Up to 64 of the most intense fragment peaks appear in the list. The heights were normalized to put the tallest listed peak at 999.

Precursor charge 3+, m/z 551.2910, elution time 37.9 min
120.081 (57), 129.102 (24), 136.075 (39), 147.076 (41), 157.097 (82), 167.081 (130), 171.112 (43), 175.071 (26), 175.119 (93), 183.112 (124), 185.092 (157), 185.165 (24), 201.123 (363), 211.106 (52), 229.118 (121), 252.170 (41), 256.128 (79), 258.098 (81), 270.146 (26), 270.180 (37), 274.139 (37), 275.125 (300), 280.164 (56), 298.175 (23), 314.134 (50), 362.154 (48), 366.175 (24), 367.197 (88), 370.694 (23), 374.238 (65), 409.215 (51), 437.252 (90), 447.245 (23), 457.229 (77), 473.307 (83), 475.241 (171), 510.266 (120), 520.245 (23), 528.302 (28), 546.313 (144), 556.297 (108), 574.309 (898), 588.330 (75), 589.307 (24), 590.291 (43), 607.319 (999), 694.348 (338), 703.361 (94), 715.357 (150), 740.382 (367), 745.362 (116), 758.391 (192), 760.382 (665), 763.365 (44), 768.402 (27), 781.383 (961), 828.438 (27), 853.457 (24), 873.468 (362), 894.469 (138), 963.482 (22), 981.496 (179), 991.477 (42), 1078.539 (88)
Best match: HHSLVPSISSPTSFR (99%)
Mods: none
Molecular formula: C73H114N22O22
Theoretical neutral mass: 1650.8478 Da
Precursor mass error: +2.0 ppm
Backbone bonds with an ion: 12 of 14
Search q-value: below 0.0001
Protein match: Sialidase domain-containing protein (SMACR_05858, A0A8S8ZM55)
Protein positions: 349-363
Protein's organism: Sordaria macrospora
Residues the ladder does not order: S13-F14
Matched peaks: 120.081 [imm. F]; 147.076 [int(SS-CO)]; 157.097 [int(PS-CO)]; 167.081 [int(PS-H2O)]; 175.071 [int(SS)]; 175.119 [y1]; 183.112 [int(SL-H2O)]; 185.092 [int(PS)]; 201.123 [int(SL)]; 229.118 [b4-H2O^2]; 275.125 [b2]; 280.164 [int(PSI-H2O)]; 298.175 [int(PSI)]; 362.154 [b3]; 370.694 [b7-H2O^2]; 409.215 [y3]; 437.252 [int(HSLV)]; 447.245 [a4]; 457.229 [b4-H2O]; 475.241 [b4]; 510.266 [y4]; 546.313 [a5]; 556.297 [b5-H2O]; 574.309 [b5]; 589.307 [y11^2]; 590.291 [y5-NH3]; 607.319 [y5]; 694.348 [y6]; 740.382 [b7-H2O]; 758.391 [b7]; 763.365 [y7-H2O]; 781.383 [y7]; 853.457 [b8-H2O]; 894.469 [y8]; 963.482 [y9-H2O]; 981.496 [y9]; 1078.539 [y10]
Probable co-eluting peptide: EVIGDDVGGLK [z=2] - 374.238 [y4]; 473.307 [y5]; 588.330 [y6]; 703.361 [y7]; 760.382 [y8]; 873.468 [y9]

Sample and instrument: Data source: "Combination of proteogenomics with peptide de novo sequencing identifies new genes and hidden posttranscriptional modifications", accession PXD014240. Species sampled: Sordaria macrospora. Experimental condition: strain: R19027 (wild type); genotype: wild type; genome: PRJNA391581; material: mycelium; time: 7 days; medium: BMM liquid medium; method: trypsin digestion, pH 8. Proteins were cut into peptides with trypsin.